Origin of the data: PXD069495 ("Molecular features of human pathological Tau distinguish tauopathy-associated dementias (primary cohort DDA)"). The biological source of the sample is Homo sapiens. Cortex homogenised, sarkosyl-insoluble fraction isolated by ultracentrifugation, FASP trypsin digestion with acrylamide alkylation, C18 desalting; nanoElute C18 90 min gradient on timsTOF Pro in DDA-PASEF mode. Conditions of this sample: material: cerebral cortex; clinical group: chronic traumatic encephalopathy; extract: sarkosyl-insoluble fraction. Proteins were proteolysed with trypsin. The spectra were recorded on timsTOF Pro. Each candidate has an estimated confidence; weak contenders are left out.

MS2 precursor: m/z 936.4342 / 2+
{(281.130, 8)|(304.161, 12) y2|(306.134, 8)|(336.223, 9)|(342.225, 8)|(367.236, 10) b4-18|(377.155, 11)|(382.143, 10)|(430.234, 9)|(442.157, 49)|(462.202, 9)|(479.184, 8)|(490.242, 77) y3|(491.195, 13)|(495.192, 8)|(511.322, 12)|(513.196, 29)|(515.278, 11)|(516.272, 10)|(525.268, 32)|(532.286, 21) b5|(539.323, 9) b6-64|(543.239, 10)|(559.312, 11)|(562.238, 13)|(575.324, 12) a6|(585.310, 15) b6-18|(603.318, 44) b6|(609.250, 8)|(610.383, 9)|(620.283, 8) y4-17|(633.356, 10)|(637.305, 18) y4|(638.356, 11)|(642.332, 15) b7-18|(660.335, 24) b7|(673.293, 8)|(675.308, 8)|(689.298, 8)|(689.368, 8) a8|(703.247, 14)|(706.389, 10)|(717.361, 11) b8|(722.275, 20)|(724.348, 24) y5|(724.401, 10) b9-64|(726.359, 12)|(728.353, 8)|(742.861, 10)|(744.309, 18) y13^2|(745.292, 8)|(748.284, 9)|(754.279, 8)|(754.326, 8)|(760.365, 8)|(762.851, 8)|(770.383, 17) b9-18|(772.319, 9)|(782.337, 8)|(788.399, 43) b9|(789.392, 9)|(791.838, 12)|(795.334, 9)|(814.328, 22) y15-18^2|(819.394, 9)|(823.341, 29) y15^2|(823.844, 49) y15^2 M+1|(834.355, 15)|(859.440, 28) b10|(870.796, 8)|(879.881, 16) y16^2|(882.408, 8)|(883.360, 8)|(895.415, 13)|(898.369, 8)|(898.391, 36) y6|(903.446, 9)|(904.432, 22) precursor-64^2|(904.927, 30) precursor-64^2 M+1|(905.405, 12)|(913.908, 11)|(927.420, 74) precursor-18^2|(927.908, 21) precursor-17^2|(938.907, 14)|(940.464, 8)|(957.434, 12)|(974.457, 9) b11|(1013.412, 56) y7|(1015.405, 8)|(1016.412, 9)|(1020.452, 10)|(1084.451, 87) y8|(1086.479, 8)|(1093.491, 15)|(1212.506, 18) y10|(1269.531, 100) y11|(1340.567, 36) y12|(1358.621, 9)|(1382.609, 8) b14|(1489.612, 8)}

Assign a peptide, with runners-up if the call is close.
LLGTM[+15.9949]AGGAADC[+71.0371]SFWER
Est. probability: 99%

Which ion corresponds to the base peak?
Ion y11 is the peak at m/z 1269.531: the last 11 residues (GGAADCSFWER), charge 1+.